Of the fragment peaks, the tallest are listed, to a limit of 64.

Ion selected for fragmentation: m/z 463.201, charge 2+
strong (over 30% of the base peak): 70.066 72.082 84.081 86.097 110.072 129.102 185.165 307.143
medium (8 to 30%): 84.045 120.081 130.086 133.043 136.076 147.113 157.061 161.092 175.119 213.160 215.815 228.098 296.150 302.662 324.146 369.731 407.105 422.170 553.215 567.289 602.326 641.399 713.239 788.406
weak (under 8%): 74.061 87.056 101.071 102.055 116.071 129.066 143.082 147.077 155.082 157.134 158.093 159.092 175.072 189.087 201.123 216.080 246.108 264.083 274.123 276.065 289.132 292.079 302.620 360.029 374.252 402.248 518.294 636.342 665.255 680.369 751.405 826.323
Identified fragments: y1 +K (147.113), y2 +C(+57.02) (307.143), y3 +D (422.170), y4 +M (553.215), y5 +C(+57.02) (713.239), y6 +L (826.323), b2 +VL (213.160), y1-H2O (129.102), y1-NH3 (130.086), y2-H2O (289.132), a2 (185.165), int C(+57.02)MD (407.105), immonium V (72.082), immonium K-NH3 (84.081), immonium L/I (86.097), immonium C(cam) (133.043)
Peptide matches: {"VLC(+57.02)MDC(+57.02)K": "99%"}
Mods: carbamidomethylation on C3 and carbamidomethylation on C6 | Elemental formula: C36H64N10O12S3 | Calculated monoisotopic mass: 924.3867 Da | Bond coverage: 6 of 6 | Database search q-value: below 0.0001 | Taxon: Echinococcus multilocularis | Measured neutral mass: 924.387 Da
Looks chimeric with: SSALGTAYR (2+, m/z 463.24): b2 (175.072), y1 (175.119), b3 (246.108), y5 (567.289), y6 (680.369), y7 (751.405)

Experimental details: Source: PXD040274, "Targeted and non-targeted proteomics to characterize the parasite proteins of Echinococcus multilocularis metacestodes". Taxon: Echinococcus multilocularis. Vesicle tissue lysed in 8 M urea, reduced, alkylated, short SDS-PAGE, lane cut into five slices, in-gel trypsin digestion; nanoLC C18 40-min gradient on Q Exactive, data-dependent top-10 label-free acquisition. Recorded for this sample: material: metacestode vesicle tissue; method: nanoLC C18, Q Exactive, data-dependent label-free. The sample was digested using trypsin. Fragmentation mode: HCD.